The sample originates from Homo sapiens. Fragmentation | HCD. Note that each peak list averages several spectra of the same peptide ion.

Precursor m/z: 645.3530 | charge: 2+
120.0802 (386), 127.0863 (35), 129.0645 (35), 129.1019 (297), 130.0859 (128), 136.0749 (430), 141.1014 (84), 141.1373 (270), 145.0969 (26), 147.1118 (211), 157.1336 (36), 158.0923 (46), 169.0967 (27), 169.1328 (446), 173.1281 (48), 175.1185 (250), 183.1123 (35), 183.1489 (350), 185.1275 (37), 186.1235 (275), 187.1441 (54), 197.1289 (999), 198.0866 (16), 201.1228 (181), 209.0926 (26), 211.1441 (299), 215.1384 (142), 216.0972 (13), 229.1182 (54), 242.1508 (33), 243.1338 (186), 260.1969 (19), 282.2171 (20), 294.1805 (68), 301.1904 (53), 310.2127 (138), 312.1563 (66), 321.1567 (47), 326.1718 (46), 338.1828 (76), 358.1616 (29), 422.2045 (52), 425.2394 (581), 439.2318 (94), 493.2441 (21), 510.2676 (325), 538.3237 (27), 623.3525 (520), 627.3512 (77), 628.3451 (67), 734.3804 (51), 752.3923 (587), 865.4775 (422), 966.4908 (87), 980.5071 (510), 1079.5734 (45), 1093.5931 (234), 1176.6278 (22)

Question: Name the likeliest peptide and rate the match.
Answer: PLVDLELESFK
How sure: almost certain, 99%

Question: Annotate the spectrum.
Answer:
  120.08 imm(F)
  129.10 y1-H2O
  130.09 y1-NH3
  147.11 y1
  183.15 a2
  201.12 DL-CO internal
  211.14 b2
  215.14 LE-CO internal
  229.12 DL internal
  243.13 LE internal
  282.22 a3
  294.18 y2
  310.21 b3
  358.16 DLE internal
  425.24 b4
  493.24 y4-NH3
  510.27 y4
  538.32 b5
  623.35 y5
  734.38 y6-H2O
  752.39 y6
  865.48 y7
  980.51 y8
  1079.57 y9

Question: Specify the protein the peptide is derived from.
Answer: Mitogen-activated protein kinase kinase kinase 10 (MAP3K10, Q02779), residues 793 to 803.

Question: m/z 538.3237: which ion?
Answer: The peak at m/z 538.3237 comes from b5, that is, the first 5 residues (PLVDL), charge 1+.

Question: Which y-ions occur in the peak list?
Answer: y1, y2, y4, y5, y6, y7, y8 and y9.